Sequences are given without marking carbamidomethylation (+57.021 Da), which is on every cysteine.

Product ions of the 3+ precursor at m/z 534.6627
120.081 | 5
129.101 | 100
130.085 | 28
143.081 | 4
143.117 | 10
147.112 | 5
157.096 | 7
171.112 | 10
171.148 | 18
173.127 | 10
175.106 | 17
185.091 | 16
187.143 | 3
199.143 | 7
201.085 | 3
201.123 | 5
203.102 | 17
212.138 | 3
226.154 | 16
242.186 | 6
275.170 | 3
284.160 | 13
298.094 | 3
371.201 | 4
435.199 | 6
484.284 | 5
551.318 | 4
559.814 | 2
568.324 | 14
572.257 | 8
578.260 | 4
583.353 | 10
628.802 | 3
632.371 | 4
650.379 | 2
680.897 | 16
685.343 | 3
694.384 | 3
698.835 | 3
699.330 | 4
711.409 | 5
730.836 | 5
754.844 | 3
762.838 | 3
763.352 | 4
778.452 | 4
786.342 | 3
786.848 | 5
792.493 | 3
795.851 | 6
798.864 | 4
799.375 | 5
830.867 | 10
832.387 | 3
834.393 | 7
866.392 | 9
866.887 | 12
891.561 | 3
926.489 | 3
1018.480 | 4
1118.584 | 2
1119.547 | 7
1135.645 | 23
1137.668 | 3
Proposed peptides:
  LKPKPIDVQVISHK, probability 0.99
Chemical formula: C74H128N20O19 | Calculated monoisotopic mass: 1600.9665 Da | Precursor mass error: -0.1 ppm | Explained intensity: 44% | Species: Caenorhabditis elegans | Precursor neutral mass: 1600.966 Da
Ion assignments:
129.101	y1-18
130.085	y1-17
147.112	y1
242.186	b2
371.201	y3
484.284	y4
551.318	internal PKPID
559.814	y10-17^2
568.324	y10^2
583.353	y5
632.371	y11^2
650.379	internal PKPIDV
680.897	y12^2
694.384	y6-17
711.409	y6
792.493	b7
891.561	b8
1135.645	y10

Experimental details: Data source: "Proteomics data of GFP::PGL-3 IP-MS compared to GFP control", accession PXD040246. The sample analysed here came from Caenorhabditis elegans. The sample: material: embryos; treatment: heat stress (26 °C); extract: GFP-Trap immunoprecipitation. Protease used: trypsin. Instrument: Orbitrap Exploris 480 (fragmentation by HCD).